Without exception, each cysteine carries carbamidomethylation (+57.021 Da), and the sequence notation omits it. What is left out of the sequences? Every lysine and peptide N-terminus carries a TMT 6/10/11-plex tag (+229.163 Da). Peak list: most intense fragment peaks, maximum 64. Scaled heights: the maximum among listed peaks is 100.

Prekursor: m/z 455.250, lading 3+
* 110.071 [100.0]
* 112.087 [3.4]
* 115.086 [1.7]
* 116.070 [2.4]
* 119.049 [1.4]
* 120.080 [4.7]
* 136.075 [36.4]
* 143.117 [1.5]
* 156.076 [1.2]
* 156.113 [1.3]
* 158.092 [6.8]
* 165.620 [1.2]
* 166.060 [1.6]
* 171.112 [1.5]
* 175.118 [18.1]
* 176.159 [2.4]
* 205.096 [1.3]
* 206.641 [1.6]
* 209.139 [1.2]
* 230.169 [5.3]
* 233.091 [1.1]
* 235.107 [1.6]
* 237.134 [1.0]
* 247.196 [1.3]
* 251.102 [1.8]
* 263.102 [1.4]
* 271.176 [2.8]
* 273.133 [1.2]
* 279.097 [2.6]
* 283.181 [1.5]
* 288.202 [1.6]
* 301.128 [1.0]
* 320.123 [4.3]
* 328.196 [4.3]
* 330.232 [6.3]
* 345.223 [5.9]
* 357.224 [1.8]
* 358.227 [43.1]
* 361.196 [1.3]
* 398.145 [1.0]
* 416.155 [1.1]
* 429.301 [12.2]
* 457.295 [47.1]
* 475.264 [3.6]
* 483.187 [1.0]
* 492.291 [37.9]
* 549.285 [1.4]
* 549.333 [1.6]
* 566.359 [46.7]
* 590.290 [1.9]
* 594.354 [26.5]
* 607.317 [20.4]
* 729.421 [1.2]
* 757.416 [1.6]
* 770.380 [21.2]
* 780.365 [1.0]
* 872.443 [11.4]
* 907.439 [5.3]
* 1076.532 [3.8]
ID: QVHYDFGLR
Reliability: confident, 99%
PTMs: only the fixed ones | Explained intensity: 95% | Cleavages seen: 8 of 8 | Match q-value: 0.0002
Ion assignments: {"110.07": "immonium H", "457.30": "b2", "566.36": "a3", "358.23": "b1", "492.29": "y4", "136.08": "immonium Y", "594.35": "b3", "770.38": "y6", "607.32": "y5", "175.12": "y1", "429.30": "a2", "872.44": "b5", "158.09": "y1-NH3", "330.23": "a1", "345.22": "y3", "907.44": "y7", "230.17": "cleaved tag", "120.08": "immonium F", "328.20": "y3-NH3", "320.12": "int DFG", "1076.53": "b7", "475.26": "y4-NH3", "112.09": "immonium R-NH3", "271.18": "y2-NH3", "279.10": "int YD", "590.29": "y5-NH3", "251.10": "int YD-CO", "288.20": "y2", "757.42": "b4", "235.11": "int DF-CO", "171.11": "int GL", "143.12": "int GL-CO", "263.10": "int DF", "205.10": "int FG", "209.14": "int VH-CO", "273.13": "int HY-CO", "729.42": "a4", "416.16": "int HYD", "237.13": "int VH", "301.13": "int HY", "483.19": "int YDFG"}

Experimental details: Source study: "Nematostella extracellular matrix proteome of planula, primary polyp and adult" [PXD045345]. Sample origin: Nematostella vectensis. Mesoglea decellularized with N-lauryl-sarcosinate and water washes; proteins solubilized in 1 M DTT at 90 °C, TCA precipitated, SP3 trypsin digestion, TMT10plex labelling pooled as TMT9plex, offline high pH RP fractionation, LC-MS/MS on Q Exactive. Enzyme: trypsin. The spectra were recorded on Q Exactive.